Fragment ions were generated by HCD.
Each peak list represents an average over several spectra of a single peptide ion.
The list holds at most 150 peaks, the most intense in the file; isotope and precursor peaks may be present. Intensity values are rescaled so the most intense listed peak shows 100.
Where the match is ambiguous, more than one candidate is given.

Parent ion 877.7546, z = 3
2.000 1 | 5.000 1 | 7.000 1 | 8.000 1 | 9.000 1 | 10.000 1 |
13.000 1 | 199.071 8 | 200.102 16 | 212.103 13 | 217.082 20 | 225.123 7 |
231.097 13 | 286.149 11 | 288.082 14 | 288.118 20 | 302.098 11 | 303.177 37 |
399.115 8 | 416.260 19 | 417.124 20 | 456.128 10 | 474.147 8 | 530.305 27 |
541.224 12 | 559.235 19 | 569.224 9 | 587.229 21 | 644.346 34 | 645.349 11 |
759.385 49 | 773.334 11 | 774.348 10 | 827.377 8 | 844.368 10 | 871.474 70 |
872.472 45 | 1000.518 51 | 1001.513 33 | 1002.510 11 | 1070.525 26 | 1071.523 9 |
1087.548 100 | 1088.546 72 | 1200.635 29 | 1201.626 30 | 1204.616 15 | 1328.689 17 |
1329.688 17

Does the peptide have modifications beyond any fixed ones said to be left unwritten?
Yes. Mods: deamidation on N1 and deamidation on N3.

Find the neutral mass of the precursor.
The expression (m/z − 1.00728) × 3 evaluates to 2630.242 Da.

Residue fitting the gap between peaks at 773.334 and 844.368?
Gap: 71.034 | Match: alanine (A) | Residue mass: 71.037

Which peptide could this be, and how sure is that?
N[Deamidated]AN[Deamidated]DGISVAQTTEGALSEINNNLQR 0.99

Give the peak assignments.
| m/z | ion |
|---|---|
| 199.071 | int. SE-H2O |
| 200.102 | int. AQ |
| 217.082 | int. SE |
| 231.097 | int. TE |
| 286.149 | y2-NH3 |
| 288.082 | int. N[Deamidated]DG |
| 288.118 | int. TEG |
| 302.098 | b3 |
| 303.177 | y2 |
| 399.115 | b4-H2O |
| 416.260 | y3 |
| 417.124 | b4 |
| 474.147 | b5 |
| 530.305 | y4 |
| 559.235 | a6 |
| 569.224 | b6-H2O |
| 587.229 | b6 |
| 644.346 | y5 |
| 645.349 | y5 isotope |
| 773.334 | b8 |
| 774.348 | b8 isotope |
| 844.368 | b9 |
| 871.474 | y7 |
| 872.472 | y7 isotope |
| 1000.518 | y8 |
| 1001.513 | y8 isotope |
| 1002.510 | y8 2nd isotope |
| 1070.525 | y9-NH3 |
| 1071.523 | y9-NH3 isotope |
| 1087.548 | y9 |
| 1088.546 | y9 isotope |
| 1200.635 | y10 |
| 1201.626 | y10 isotope |
| 1328.689 | y12 |
| 1329.688 | y12 isotope |

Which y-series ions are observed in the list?
y2, y3, y4, y5, y7, y8, y9, y10 and y12.